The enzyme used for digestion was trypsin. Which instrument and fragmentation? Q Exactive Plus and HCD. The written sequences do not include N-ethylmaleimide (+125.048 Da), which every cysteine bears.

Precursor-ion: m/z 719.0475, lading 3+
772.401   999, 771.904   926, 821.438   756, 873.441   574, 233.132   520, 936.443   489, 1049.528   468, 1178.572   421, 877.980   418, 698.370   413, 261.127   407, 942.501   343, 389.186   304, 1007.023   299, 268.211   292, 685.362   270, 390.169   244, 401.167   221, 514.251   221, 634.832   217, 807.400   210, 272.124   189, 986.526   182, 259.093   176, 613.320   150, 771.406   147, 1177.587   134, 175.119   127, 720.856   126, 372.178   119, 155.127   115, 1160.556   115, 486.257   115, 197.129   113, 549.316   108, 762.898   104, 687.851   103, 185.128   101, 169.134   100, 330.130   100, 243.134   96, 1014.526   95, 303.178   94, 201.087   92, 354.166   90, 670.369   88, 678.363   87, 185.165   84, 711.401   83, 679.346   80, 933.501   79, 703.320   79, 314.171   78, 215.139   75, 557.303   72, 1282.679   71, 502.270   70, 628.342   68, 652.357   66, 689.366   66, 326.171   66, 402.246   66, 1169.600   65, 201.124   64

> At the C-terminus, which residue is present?
Lysine (K)

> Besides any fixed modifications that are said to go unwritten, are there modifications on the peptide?
Yes. What should be reported: a heavy SILAC label on K11 and a heavy SILAC label on K21.

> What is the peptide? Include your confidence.
AAEELVFGTDK(+8)ITSGASSDLK(+8)
Chance of being right: 90%
Alternative assignments: none close

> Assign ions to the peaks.
155.127: y1; 268.211: y2; 557.303: y5; 628.342: y6; 685.362: y7; 772.401: y8; 873.441: y9; 986.526: y10; 698.370: y14++; 771.904: y15++; 821.438: y16++; 877.980: y17++; 942.501: y18++; 1007.023: y19++; 272.124: b3; 401.167: b4; 514.251: b5; 613.320: b6; 1169.600: b11; 1282.679: b12; 689.366: y14-H2O++; 762.898: y15-H2O++; 933.501: y18-H2O++; 486.257: a5; 197.129: internal IT-H2O; 201.087: internal AE; 215.139: internal IT; 243.134: internal EL; 259.093: internal EE; 330.130: internal AEE; 354.166: internal EEL-H2O; 372.178: internal EEL

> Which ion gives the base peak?
m/z 772.401: y8, the last 8 residues (SGASSDLK), charge 1+.

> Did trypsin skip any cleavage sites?
It has none.